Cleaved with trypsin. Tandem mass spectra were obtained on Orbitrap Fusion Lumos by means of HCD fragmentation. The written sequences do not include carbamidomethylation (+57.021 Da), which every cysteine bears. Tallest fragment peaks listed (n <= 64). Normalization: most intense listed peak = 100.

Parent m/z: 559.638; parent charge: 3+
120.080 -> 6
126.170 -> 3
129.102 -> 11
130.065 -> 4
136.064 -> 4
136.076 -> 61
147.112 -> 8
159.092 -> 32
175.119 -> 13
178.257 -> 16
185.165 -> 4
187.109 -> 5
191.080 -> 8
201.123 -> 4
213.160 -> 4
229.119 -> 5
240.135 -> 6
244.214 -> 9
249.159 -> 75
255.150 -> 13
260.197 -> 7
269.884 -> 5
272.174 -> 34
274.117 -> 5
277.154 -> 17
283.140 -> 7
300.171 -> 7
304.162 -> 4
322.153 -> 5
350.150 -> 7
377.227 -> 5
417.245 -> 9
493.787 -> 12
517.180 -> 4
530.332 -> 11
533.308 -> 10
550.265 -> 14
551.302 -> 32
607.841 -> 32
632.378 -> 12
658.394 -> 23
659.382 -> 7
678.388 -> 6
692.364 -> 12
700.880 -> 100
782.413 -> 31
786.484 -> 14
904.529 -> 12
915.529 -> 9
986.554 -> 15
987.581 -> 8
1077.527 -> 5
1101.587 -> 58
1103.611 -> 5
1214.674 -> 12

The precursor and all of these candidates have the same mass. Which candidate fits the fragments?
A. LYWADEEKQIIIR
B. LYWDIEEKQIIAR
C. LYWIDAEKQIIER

It is C, LYWIDAEKQIIER. Matched b and y fragment ions: 6 for A, 9 for B and 16 for C.

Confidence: 0.99
Peak identities: imm. Y = 136.076 | imm. W = 159.092 | y1+ = 175.119 | internal ID-CO = 201.123 | internal ID = 229.119 | a2+ = 249.159 | internal WI-CO = 272.174 | b2+ = 277.154 | internal WI = 300.171 | y2+ = 304.162 | internal YW-CO = 322.153 | internal YW = 350.150 | y3+ = 417.245 | y8++ = 493.787 | y4+ = 530.332 | y9++ = 551.302 | y10++ = 607.841 | y5+ = 658.394 | y11-NH3++ = 692.364 | y11++ = 700.880 | y12++ = 782.413 | y6+ = 786.484 | y7+ = 915.529 | y8+ = 986.554 | y9+ = 1101.587 | y10+ = 1214.674